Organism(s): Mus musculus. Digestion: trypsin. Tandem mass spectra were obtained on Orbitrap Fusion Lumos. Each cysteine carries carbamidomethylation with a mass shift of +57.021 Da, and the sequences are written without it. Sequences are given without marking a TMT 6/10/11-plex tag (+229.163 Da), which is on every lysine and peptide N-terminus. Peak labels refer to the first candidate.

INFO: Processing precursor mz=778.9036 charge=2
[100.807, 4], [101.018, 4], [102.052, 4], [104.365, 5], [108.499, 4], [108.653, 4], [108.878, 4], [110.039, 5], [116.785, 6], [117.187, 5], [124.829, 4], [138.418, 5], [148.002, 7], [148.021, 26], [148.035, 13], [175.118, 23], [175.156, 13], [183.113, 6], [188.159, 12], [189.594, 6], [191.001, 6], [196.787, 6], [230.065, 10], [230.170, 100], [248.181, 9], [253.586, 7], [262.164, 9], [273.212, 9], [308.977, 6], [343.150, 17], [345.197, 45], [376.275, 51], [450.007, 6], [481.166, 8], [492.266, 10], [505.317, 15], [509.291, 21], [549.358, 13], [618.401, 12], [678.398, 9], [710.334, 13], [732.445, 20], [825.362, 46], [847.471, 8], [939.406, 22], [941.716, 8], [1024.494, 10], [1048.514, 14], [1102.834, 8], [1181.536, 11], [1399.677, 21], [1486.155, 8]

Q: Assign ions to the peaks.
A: y1 +K = 376.275; y2 +E = 505.317; y3 +L = 618.401; y4 +N = 732.445; y5 +D = 847.471; b1 +D = 345.197; b2 +F = 492.266; b3 +W[+31.9898] = 710.334; b4 +D = 825.362; b5 +N = 939.406; b7 +LE = 1181.536; y6-NH3 = 1048.514; whole tag = 230.170

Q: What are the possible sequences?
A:
#1 DFW[+31.9898]DNLEK, probability 90%

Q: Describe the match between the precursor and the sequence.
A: The mass error is +0.1 ppm, as the calculated m/z is 778.9035.

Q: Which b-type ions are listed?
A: b1, b2, b3, b4, b5 and b7.

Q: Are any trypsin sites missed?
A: None.